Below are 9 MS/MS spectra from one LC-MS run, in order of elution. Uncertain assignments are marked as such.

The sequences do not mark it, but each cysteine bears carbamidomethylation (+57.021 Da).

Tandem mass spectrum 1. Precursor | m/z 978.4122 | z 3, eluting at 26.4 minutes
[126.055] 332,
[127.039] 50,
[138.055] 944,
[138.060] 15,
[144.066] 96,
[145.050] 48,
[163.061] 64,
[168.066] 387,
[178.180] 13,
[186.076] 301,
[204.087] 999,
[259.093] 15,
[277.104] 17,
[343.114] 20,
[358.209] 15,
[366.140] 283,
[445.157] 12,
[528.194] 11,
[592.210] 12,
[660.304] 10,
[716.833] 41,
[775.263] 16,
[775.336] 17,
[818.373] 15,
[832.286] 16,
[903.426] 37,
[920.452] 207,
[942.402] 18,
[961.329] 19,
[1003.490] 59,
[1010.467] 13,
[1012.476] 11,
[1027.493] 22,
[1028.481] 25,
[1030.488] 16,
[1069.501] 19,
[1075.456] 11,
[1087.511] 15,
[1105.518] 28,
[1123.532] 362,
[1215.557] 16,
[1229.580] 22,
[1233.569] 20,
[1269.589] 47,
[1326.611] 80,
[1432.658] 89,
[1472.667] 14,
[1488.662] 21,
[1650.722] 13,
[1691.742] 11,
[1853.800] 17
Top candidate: unassigned

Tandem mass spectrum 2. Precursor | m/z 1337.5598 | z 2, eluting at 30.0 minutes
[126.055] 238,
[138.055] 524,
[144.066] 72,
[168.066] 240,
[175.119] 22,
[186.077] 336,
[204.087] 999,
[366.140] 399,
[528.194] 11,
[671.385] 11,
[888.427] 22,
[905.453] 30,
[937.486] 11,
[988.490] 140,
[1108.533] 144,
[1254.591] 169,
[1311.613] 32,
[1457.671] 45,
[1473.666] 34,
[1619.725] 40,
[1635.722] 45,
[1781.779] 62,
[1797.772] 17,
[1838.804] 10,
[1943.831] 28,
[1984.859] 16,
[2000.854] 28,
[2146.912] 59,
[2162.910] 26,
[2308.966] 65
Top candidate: no confident match

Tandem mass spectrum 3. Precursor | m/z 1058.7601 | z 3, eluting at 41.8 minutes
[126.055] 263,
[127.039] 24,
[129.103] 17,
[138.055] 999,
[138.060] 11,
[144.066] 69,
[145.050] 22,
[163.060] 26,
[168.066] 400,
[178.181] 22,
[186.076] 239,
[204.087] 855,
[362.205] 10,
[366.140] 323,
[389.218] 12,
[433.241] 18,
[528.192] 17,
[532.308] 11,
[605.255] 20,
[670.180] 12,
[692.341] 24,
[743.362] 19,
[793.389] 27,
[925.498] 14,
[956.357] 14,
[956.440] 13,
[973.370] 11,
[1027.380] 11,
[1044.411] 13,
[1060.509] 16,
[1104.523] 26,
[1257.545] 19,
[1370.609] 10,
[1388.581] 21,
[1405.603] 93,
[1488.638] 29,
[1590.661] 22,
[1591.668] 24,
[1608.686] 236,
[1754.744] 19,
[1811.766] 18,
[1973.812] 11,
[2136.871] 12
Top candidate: DYGN[Glycan:HexNAc4Hex5Fuc1]YTCVATNK - 90%
Peak identities:
[126.055] 263 none,
[127.039] 24 none,
[129.103] 17 y1-H2O,
[138.055] 999 oxonium HexNAc fragment,
[138.060] 11 none,
[144.066] 69 oxonium HexNAc fragment,
[145.050] 22 none,
[163.060] 26 none,
[168.066] 400 oxonium HexNAc-2H2O,
[178.181] 22 none,
[186.076] 239 oxonium HexNAc-H2O,
[204.087] 855 oxonium HexNAc,
[362.205] 10 y3,
[366.140] 323 oxonium HexHexNAc,
[389.218] 12 none,
[433.241] 18 y4,
[528.192] 17 oxonium Hex2HexNAc,
[532.308] 11 y5,
[605.255] 20 none,
[670.180] 12 none,
[692.341] 24 y6,
[743.362] 19 none,
[793.389] 27 y7,
[925.498] 14 none,
[956.357] 14 b8-NH3,
[956.440] 13 none,
[973.370] 11 b8,
[1027.380] 11 b9-NH3,
[1044.411] 13 b9,
[1060.509] 16 none,
[1104.523] 26 none,
[1257.545] 19 none,
[1370.609] 10 none,
[1388.581] 21 none,
[1405.603] 93 Y0,
[1488.638] 29 none,
[1590.661] 22 none,
[1591.668] 24 none,
[1608.686] 236 Y1,
[1754.744] 19 Y1+Fuc,
[1811.766] 18 Y2,
[1973.812] 11 Y3,
[2136.871] 12 none

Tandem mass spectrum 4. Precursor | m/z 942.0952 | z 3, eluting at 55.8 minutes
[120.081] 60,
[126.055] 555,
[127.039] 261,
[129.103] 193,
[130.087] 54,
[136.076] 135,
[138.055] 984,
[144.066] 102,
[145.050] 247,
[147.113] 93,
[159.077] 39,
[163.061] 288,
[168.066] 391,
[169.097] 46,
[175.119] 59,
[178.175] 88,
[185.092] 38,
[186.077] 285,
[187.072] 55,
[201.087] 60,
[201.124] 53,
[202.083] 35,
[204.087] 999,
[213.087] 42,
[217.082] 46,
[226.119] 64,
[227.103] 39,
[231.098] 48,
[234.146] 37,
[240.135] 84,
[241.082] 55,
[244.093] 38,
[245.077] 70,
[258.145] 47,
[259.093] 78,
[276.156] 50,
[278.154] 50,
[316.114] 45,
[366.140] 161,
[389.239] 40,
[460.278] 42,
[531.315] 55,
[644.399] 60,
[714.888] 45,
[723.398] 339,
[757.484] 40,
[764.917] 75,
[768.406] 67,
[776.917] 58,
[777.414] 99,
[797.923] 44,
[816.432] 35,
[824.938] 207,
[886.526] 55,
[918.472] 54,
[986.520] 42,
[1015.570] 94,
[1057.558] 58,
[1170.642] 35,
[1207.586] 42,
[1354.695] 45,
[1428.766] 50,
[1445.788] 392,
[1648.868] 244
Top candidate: N[Glycan:HexNAc2Hex6]STKEEILAALEK - 90%
Peak identities:
[120.081] 60 none,
[126.055] 555 none,
[127.039] 261 none,
[129.103] 193 y1-H2O,
[130.087] 54 y1-NH3,
[136.076] 135 none,
[138.055] 984 oxonium HexNAc fragment,
[144.066] 102 oxonium HexNAc fragment,
[145.050] 247 none,
[147.113] 93 y1,
[159.077] 39 none,
[163.061] 288 none,
[168.066] 391 oxonium HexNAc-2H2O,
[169.097] 46 none,
[175.119] 59 none,
[178.175] 88 none,
[185.092] 38 none,
[186.077] 285 oxonium HexNAc-H2O,
[187.072] 55 none,
[201.087] 60 none,
[201.124] 53 none,
[202.083] 35 b2,
[204.087] 999 oxonium HexNAc,
[213.087] 42 none,
[217.082] 46 none,
[226.119] 64 none,
[227.103] 39 none,
[231.098] 48 int. EE-CO,
[234.146] 37 none,
[240.135] 84 none,
[241.082] 55 int. EE-H2O,
[244.093] 38 none,
[245.077] 70 none,
[258.145] 47 y2-H2O,
[259.093] 78 int. EE,
[276.156] 50 y2,
[278.154] 50 none,
[316.114] 45 none,
[366.140] 161 oxonium HexHexNAc,
[389.239] 40 y3,
[460.278] 42 y4,
[531.315] 55 y5,
[644.399] 60 y6,
[714.888] 45 none,
[723.398] 339 Y0²⁺,
[757.484] 40 y7,
[764.917] 75 none,
[768.406] 67 none,
[776.917] 58 none,
[777.414] 99 none,
[797.923] 44 none,
[816.432] 35 none,
[824.938] 207 Y1²⁺,
[886.526] 55 y8,
[918.472] 54 none,
[986.520] 42 b9,
[1015.570] 94 y9,
[1057.558] 58 b10,
[1170.642] 35 b11,
[1207.586] 42 none,
[1354.695] 45 none,
[1428.766] 50 none,
[1445.788] 392 Y0,
[1648.868] 244 Y1

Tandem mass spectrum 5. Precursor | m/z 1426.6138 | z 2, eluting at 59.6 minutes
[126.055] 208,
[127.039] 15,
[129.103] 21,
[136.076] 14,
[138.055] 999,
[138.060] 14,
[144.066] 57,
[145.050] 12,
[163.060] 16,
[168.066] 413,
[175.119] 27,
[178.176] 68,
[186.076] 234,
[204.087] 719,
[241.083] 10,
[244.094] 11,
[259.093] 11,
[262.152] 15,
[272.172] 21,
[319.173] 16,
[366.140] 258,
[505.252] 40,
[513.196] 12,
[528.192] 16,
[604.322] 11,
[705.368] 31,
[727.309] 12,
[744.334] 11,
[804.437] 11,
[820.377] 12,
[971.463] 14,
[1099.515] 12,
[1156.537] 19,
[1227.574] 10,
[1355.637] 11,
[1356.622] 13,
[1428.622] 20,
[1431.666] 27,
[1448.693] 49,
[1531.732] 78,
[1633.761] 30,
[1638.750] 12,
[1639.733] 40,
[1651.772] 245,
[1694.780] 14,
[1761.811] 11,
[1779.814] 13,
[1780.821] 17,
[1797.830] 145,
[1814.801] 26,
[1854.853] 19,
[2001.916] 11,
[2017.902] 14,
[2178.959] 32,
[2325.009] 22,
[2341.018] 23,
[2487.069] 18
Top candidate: ETWNNVTVWGSR plus an N-glycan near 1404 Da; its composition is open - 90%
Peak identities:
[126.055] 208 none,
[127.039] 15 none,
[129.103] 21 none,
[136.076] 14 none,
[138.055] 999 oxonium HexNAc fragment,
[138.060] 14 none,
[144.066] 57 oxonium HexNAc fragment,
[145.050] 12 none,
[163.060] 16 none,
[168.066] 413 oxonium HexNAc-2H2O,
[175.119] 27 y1,
[178.176] 68 none,
[186.076] 234 oxonium HexNAc-H2O,
[204.087] 719 oxonium HexNAc,
[241.083] 10 none,
[244.094] 11 none,
[259.093] 11 none,
[262.152] 15 y2,
[272.172] 21 none,
[319.173] 16 y3,
[366.140] 258 oxonium HexHexNAc,
[505.252] 40 y4,
[513.196] 12 none,
[528.192] 16 oxonium Hex2HexNAc,
[604.322] 11 y5,
[705.368] 31 y6,
[727.309] 12 b6-NH3,
[744.334] 11 b6,
[804.437] 11 y7,
[820.377] 12 none,
[971.463] 14 none,
[1099.515] 12 none,
[1156.537] 19 none,
[1227.574] 10 none,
[1355.637] 11 none,
[1356.622] 13 none,
[1428.622] 20 none,
[1431.666] 27 none,
[1448.693] 49 Y0,
[1531.732] 78 none,
[1633.761] 30 none,
[1638.750] 12 none,
[1639.733] 40 none,
[1651.772] 245 Y1,
[1694.780] 14 none,
[1761.811] 11 none,
[1779.814] 13 none,
[1780.821] 17 none,
[1797.830] 145 Y1+Fuc,
[1814.801] 26 none,
[1854.853] 19 Y2,
[2001.916] 11 none,
[2017.902] 14 none,
[2178.959] 32 Y4,
[2325.009] 22 none,
[2341.018] 23 Y5,
[2487.069] 18 none

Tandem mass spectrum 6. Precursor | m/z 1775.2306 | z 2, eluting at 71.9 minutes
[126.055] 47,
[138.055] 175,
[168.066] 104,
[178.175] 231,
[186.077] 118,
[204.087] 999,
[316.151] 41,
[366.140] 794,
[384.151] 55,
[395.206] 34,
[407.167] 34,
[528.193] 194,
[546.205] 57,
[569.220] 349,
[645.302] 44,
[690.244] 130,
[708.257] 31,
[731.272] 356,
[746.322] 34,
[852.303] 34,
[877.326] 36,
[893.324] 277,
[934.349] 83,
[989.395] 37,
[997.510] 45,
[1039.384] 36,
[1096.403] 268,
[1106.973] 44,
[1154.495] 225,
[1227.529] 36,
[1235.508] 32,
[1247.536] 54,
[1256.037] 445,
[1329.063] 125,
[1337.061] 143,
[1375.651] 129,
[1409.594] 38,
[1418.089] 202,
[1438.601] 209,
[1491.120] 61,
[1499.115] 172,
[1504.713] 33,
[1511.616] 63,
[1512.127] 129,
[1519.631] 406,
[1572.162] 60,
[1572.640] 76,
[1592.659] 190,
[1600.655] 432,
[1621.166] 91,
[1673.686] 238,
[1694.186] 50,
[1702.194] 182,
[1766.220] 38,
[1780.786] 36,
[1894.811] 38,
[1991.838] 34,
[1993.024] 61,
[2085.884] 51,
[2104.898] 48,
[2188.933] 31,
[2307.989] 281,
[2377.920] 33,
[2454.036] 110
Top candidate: LDWLGN[Glycan:HexNAc4Hex3Fuc1]CSGLNDDSYGYR - 90%
Peak identities:
[126.055] 47 none,
[138.055] 175 oxonium HexNAc fragment,
[168.066] 104 oxonium HexNAc-2H2O,
[178.175] 231 none,
[186.077] 118 oxonium HexNAc-H2O,
[204.087] 999 oxonium HexNAc,
[316.151] 41 none,
[366.140] 794 oxonium HexHexNAc,
[384.151] 55 none,
[395.206] 34 y3,
[407.167] 34 none,
[528.193] 194 oxonium Hex2HexNAc,
[546.205] 57 none,
[569.220] 349 none,
[645.302] 44 y5,
[690.244] 130 none,
[708.257] 31 none,
[731.272] 356 none,
[746.322] 34 none,
[852.303] 34 none,
[877.326] 36 none,
[893.324] 277 none,
[934.349] 83 none,
[989.395] 37 y8,
[997.510] 45 none,
[1039.384] 36 none,
[1096.403] 268 none,
[1106.973] 44 none,
[1154.495] 225 Y1²⁺,
[1227.529] 36 Y1+Fuc²⁺,
[1235.508] 32 none,
[1247.536] 54 none,
[1256.037] 445 Y2²⁺,
[1329.063] 125 Y2+Fuc²⁺,
[1337.061] 143 Y3²⁺,
[1375.651] 129 none,
[1409.594] 38 none,
[1418.089] 202 Y4²⁺,
[1438.601] 209 none,
[1491.120] 61 none,
[1499.115] 172 Y5²⁺,
[1504.713] 33 none,
[1511.616] 63 none,
[1512.127] 129 none,
[1519.631] 406 none,
[1572.162] 60 none,
[1572.640] 76 none,
[1592.659] 190 none,
[1600.655] 432 none,
[1621.166] 91 none,
[1673.686] 238 y15-NH3,
[1694.186] 50 none,
[1702.194] 182 none,
[1766.220] 38 none,
[1780.786] 36 none,
[1894.811] 38 none,
[1991.838] 34 y17,
[1993.024] 61 none,
[2085.884] 51 none,
[2104.898] 48 Y0,
[2188.933] 31 none,
[2307.989] 281 Y1,
[2377.920] 33 none,
[2454.036] 110 Y1+Fuc

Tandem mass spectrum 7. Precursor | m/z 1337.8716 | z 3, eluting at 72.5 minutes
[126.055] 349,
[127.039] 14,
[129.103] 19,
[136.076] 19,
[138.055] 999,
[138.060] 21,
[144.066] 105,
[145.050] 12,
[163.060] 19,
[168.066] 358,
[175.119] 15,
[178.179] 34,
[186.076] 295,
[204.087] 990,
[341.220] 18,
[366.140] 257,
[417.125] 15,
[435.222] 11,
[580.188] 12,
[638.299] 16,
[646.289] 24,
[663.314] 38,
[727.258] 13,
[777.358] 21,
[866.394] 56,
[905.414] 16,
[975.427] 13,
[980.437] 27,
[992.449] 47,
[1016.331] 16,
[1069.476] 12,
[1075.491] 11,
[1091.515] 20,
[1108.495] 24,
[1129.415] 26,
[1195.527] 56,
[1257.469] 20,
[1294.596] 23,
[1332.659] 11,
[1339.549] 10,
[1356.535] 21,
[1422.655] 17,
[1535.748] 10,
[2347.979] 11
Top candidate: no peptide assigned

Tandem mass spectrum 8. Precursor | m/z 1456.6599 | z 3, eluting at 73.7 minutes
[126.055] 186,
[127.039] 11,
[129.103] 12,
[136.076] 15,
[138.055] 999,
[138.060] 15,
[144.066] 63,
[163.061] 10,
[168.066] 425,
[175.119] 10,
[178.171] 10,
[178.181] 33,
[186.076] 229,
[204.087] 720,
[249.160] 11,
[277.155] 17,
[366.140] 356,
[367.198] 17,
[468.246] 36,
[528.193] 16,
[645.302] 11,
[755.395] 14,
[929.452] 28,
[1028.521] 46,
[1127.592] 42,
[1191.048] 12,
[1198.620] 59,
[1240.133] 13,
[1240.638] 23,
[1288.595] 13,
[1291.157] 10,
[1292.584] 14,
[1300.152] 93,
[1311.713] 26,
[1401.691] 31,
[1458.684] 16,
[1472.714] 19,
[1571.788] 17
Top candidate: YIITWDHVVALSNESTVTGYK plus an N-glycan near 1972 Da; its composition is open - 90%
Peak identities:
[126.055] 186 none,
[127.039] 11 none,
[129.103] 12 y1-H2O,
[136.076] 15 immonium Y,
[138.055] 999 oxonium HexNAc fragment,
[138.060] 15 none,
[144.066] 63 oxonium HexNAc fragment,
[163.061] 10 none,
[168.066] 425 oxonium HexNAc-2H2O,
[175.119] 10 none,
[178.171] 10 none,
[178.181] 33 none,
[186.076] 229 oxonium HexNAc-H2O,
[204.087] 720 oxonium HexNAc,
[249.160] 11 a2,
[277.155] 17 b2,
[366.140] 356 oxonium HexHexNAc,
[367.198] 17 y3,
[468.246] 36 y4,
[528.193] 16 oxonium Hex2HexNAc,
[645.302] 11 none,
[755.395] 14 y7,
[929.452] 28 b7,
[1028.521] 46 b8,
[1127.592] 42 b9,
[1191.048] 12 none,
[1198.620] 59 b10,
[1240.133] 13 none,
[1240.638] 23 none,
[1288.595] 13 none,
[1291.157] 10 none,
[1292.584] 14 none,
[1300.152] 93 Y1²⁺,
[1311.713] 26 b11,
[1401.691] 31 Y2²⁺,
[1458.684] 16 none,
[1472.714] 19 none,
[1571.788] 17 none

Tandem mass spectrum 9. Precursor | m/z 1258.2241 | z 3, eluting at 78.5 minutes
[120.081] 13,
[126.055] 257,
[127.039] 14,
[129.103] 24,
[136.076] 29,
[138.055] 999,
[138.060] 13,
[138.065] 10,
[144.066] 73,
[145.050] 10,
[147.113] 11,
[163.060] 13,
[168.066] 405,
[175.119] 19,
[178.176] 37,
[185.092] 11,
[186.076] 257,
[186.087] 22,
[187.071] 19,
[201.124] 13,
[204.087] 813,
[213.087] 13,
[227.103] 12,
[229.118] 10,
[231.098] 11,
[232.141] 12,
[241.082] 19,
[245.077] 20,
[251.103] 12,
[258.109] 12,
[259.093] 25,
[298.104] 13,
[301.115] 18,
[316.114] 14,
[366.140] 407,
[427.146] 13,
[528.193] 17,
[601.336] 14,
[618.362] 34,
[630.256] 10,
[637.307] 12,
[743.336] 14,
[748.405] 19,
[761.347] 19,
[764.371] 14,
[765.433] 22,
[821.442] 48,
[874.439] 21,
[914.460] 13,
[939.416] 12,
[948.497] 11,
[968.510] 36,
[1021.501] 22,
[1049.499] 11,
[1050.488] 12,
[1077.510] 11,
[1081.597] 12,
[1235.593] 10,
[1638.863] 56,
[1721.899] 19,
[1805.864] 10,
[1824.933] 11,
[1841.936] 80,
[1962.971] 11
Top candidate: MTQESALIFPFLNK plus an N-glycan near 2134 Da; its composition is open - 90%
Peak identities:
[120.081] 13 immonium F,
[126.055] 257 none,
[127.039] 14 none,
[129.103] 24 y1-H2O,
[136.076] 29 none,
[138.055] 999 oxonium HexNAc fragment,
[138.060] 13 none,
[138.065] 10 none,
[144.066] 73 oxonium HexNAc fragment,
[145.050] 10 none,
[147.113] 11 y1,
[163.060] 13 none,
[168.066] 405 oxonium HexNAc-2H2O,
[175.119] 19 none,
[178.176] 37 none,
[185.092] 11 none,
[186.076] 257 oxonium HexNAc-H2O,
[186.087] 22 none,
[187.071] 19 none,
[201.124] 13 none,
[204.087] 813 oxonium HexNAc,
[213.087] 13 none,
[227.103] 12 none,
[229.118] 10 none,
[231.098] 11 none,
[232.141] 12 none,
[241.082] 19 none,
[245.077] 20 none,
[251.103] 12 none,
[258.109] 12 int. QE,
[259.093] 25 none,
[298.104] 13 none,
[301.115] 18 none,
[316.114] 14 none,
[366.140] 407 oxonium HexHexNAc,
[427.146] 13 none,
[528.193] 17 oxonium Hex2HexNAc,
[601.336] 14 y5-NH3,
[618.362] 34 y5,
[630.256] 10 b6-H2O,
[637.307] 12 none,
[743.336] 14 b7-H2O,
[748.405] 19 y6-NH3,
[761.347] 19 b7,
[764.371] 14 none,
[765.433] 22 y6,
[821.442] 48 none,
[874.439] 21 b8,
[914.460] 13 none,
[939.416] 12 none,
[948.497] 11 none,
[968.510] 36 none,
[1021.501] 22 b9,
[1049.499] 11 none,
[1050.488] 12 none,
[1077.510] 11 none,
[1081.597] 12 none,
[1235.593] 10 none,
[1638.863] 56 Y0,
[1721.899] 19 none,
[1805.864] 10 none,
[1824.933] 11 none,
[1841.936] 80 Y1,
[1962.971] 11 none

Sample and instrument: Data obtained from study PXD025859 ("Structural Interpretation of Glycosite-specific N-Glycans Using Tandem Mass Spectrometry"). Sample details: organism: Mus musculus; material: brain; treatment: sialidase. Enzyme used for proteolysis: trypsin. For these measurements the instrument was Orbitrap Fusion Lumos and fragmentation was done by HCD.